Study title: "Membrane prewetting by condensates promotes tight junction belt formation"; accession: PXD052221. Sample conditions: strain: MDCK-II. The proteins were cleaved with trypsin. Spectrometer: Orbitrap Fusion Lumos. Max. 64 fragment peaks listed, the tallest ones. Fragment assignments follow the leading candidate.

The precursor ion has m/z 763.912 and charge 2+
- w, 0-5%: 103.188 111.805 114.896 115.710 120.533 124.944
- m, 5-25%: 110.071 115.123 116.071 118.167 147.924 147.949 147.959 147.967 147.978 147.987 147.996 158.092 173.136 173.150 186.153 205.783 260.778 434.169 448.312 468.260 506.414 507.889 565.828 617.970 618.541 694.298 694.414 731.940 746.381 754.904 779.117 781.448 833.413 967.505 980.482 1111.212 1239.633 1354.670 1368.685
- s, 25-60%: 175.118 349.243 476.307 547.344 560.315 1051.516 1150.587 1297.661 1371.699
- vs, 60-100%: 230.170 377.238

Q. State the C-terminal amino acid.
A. R = arginine.

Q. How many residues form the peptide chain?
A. 12 amino acid residues.

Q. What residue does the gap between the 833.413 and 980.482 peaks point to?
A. The step is 147.069; phenylalanine (F) has residue mass 147.068 and matches it.

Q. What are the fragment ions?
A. 175.118 y1 +R; 560.315 y5; 746.381 y7 +GE; 833.413 y8 +S; 980.482 y9 +F; 1051.516 y10 +A; 1150.587 y11 +V; 377.238 b1 +[+229.1629]-F; 476.307 b2 +V; 547.344 b3 +A; 694.414 b4 +F; 781.448 b5 +S; 967.505 b7 +GE; 1239.633 b10 +GQS; 158.092 y1-NH3; 349.243 a1; 448.312 a2; 754.904 parent-H2O^2+; 230.170 whole tag

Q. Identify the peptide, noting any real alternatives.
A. [+229.1629]-FVAFSGEGQSLR (confidence 0.99)

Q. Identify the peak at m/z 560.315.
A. The identity of the m/z 560.315 peak is y5: the last 5 residues (GQSLR), charge 1+.

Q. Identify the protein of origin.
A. Ubiquitin recognition factor in ER-associated degradation protein 1 (UFD1, A0A8C0TI19), residues 290 to 301.

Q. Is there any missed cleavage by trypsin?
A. No missed cleavages.